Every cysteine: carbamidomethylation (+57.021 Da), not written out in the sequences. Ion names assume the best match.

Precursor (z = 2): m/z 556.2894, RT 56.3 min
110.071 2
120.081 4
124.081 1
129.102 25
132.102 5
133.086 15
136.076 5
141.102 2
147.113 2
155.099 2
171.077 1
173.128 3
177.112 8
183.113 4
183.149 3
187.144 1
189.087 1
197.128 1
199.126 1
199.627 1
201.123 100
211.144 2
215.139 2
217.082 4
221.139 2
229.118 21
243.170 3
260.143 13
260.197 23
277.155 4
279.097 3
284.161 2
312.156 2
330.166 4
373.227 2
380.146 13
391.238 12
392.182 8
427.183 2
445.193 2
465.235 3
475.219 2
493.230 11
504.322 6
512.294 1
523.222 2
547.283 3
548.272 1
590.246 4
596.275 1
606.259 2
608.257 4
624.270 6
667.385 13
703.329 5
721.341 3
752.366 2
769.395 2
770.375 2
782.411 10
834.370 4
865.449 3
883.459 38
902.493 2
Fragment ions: y1 at 132.102; Imm-Y at 136.076; internal LT-CO at 187.144; internal TD-CO at 189.087; internal LT-H2O at 197.128; a2 at 201.123; internal LT at 215.139; internal TD at 217.082; b2 at 229.118; y2-NH3 at 243.170; internal MK at 260.143; y2 at 260.197; internal YL at 277.155; internal DY at 279.097; b3-H2O at 312.156; b3 at 330.166; y3-H2O at 373.227; internal TDY at 380.146; y3 at 391.238; internal DYL at 392.182; b4-H2O at 427.183; b4 at 445.193; internal LTDY at 493.230; y4 at 504.322; internal DYLM at 523.222; precursor-H2O(2+) at 547.283; b5-H2O at 590.246; b5 at 608.257; y5 at 667.385; b6-H2O at 703.329; b6 at 721.341; y6 at 782.411; b7-H2O at 834.370; y7-H2O at 865.449; y7 at 883.459
What it could be:
#1 DLTDYLMKI (confidence 0.99)
Modifications: none | Explained intensity: 76% | Backbone bonds with an ion: 7 of 8 | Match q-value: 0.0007 | Peptide ends: one end was not made by the enzyme

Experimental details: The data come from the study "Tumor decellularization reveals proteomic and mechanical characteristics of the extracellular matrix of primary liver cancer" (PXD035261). Organism of origin: Homo sapiens. Proteins were digested with trypsin. For these measurements the instrument was Orbitrap Fusion Lumos and fragmentation was done by HCD.